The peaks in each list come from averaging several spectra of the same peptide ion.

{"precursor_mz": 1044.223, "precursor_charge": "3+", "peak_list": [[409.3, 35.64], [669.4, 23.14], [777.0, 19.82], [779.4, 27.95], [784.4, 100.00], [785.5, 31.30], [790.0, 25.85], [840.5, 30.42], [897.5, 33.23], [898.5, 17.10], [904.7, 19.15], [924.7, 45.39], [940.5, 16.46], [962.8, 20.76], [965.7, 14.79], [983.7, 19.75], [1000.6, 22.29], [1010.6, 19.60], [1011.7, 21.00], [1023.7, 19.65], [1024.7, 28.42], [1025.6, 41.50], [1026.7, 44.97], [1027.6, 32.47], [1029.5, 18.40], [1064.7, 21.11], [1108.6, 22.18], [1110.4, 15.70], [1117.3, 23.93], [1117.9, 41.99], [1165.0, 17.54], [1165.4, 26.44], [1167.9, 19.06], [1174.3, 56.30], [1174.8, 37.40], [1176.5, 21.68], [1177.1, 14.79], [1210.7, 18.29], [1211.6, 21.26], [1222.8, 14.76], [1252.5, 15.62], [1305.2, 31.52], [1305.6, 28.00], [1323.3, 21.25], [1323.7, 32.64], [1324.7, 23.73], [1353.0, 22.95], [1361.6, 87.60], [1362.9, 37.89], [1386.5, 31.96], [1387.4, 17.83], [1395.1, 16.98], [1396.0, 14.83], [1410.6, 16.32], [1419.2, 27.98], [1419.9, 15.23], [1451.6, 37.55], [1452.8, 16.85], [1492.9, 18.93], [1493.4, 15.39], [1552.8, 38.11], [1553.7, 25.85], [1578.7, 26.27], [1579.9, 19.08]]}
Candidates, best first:
- EVLPQLVDAVTSAQTPASLEAILDFLDFK, 99%
Modifications: none | Formula: C143H228N32O46 | Monoisotopic mass: 3129.6485 Da | Intensity explained: 55% | From protein: Microsomal triglyceride transfer protein large subunit (Mttp, D4A1W8) | Residues: 354-382 | Taxon: Rattus norvegicus | Residues whose order the peaks leave open: E1-V2, P4-V7, D8-V10, S12-Q14, P16-L19, F28-K29
Assigned peaks:
409.3 y3
669.4 y5
777.0 b15²⁺
779.4 b7
784.4 y6
785.5 y6+i
790.0 y14²⁺
840.5 y15²⁺
897.5 y7
898.5 y7+i
904.7 y16²⁺ or b18²⁺
983.7 y18²⁺
1010.6 y8
1025.6 b20²⁺
1064.7 b10
1108.6 b22-H2O²⁺
1117.9 b22²⁺
1174.3 b23²⁺
1176.5 y22²⁺
1210.7 y10
1222.8 b24-H2O²⁺
1305.2 b25²⁺
1323.7 y11 or b13
1361.6 b26²⁺
1395.1 y26²⁺
1419.2 b27²⁺
1451.6 y27²⁺
1552.8 b15
1553.7 b15+i
1578.7 y14

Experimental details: The biological source of the sample is Rattus norvegicus. Acquired with CID fragmentation. Fragment tolerance: 0.5 m/z.